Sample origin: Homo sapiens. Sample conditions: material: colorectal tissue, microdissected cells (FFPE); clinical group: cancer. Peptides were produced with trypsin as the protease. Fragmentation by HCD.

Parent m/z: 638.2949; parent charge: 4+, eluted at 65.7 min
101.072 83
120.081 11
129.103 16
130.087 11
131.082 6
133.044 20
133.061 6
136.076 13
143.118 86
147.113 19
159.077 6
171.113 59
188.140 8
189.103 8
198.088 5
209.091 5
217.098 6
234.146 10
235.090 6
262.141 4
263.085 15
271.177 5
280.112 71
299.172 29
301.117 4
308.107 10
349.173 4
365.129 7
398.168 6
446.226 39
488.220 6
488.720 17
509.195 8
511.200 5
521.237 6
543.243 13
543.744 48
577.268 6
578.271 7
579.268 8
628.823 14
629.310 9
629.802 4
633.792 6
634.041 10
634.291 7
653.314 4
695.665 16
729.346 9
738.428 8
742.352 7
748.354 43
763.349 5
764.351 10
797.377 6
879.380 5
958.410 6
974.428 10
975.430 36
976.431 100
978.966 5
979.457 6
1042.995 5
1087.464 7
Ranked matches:
#1 C(+57.02)FGTGAAGNRTSPQEGERYNYSK (probable, 90%)
Mods: carbamidomethylation on C1
Formula: C106H160N34O38S
Calculated mass: 2549.1353 Da
Mass error: +5.9 ppm
Matched intensity: 36%
Cleavages seen: 7 of 22
Species: Homo sapiens
Peaks accounted for:
101.072 83 immonium Q
120.081 11 immonium F
129.103 16 y1-H2O
130.087 11 y1-NH3
131.082 6 n/a
133.044 20 a1
133.061 6 n/a
136.076 13 immonium Y
143.118 86 n/a
147.113 19 y1
159.077 6 n/a
171.113 59 n/a
188.140 8 n/a
189.103 8 n/a
198.088 5 n/a
209.091 5 n/a
217.098 6 n/a
234.146 10 y2
235.090 6 n/a
262.141 4 n/a
263.085 15 n/a
271.177 5 n/a
280.112 71 a2
299.172 29 n/a
301.117 4 n/a
308.107 10 b2
349.173 4 n/a
365.129 7 b3
398.168 6 n/a
446.226 39 n/a
488.220 6 n/a
488.720 17 n/a
509.195 8 n/a
511.200 5 n/a
521.237 6 n/a
543.243 13 n/a
543.744 48 n/a
577.268 6 n/a
578.271 7 n/a
579.268 8 n/a
628.823 14 n/a
629.310 9 n/a
629.802 4 n/a
633.792 6 p-H2O++++
634.041 10 p-NH3++++
634.291 7 p-NH3++++ isotope
653.314 4 n/a
695.665 16 y19+++
729.346 9 n/a
738.428 8 n/a
742.352 7 n/a
748.354 43 y21+++
763.349 5 n/a
764.351 10 n/a
797.377 6 y22+++
879.380 5 n/a
958.410 6 n/a
974.428 10 b10-H2O
975.430 36 n/a
976.431 100 n/a
978.966 5 y17++
979.457 6 n/a
1042.995 5 y19++
1087.464 7 n/a